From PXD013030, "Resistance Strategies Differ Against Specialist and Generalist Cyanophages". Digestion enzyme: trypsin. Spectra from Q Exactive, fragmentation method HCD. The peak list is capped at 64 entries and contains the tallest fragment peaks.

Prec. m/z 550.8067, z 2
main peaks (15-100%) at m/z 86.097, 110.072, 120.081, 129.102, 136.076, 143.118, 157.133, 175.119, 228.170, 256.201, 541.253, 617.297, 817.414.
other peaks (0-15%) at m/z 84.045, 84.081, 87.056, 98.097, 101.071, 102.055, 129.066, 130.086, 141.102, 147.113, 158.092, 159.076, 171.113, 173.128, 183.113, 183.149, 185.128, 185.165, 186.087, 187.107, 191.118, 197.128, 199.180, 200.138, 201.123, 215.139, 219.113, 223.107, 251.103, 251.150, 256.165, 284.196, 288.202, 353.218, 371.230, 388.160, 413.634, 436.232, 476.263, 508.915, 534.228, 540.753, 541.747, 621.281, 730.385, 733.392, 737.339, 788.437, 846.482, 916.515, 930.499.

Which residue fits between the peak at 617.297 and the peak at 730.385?
The gap is 113.088, which matches leucine or isoleucine (L/I), residue mass 113.084.

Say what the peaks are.
86.097 is imm. L/I | 143.118 is a1 | 817.414 is y7 | 256.201 is a2 | 175.119 is y1 | 617.297 is y5 | 201.123 is int. LS | 173.128 is int. LS-CO | 930.499 is y8 | 101.071 is imm. Q | 84.045 is imm. E-H2O | 102.055 is imm. E | 284.196 is b2 | 730.385 is y6 | 353.218 is b3-H2O | 171.113 is b1 | 371.230 is b3 | 183.113 is int. LS-H2O | 158.092 is y1-NH3

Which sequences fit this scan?
[Carbamidomethyl]-ILSLGEQQR (prob. 0.85)

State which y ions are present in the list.
y1, y5, y6, y7 and y8.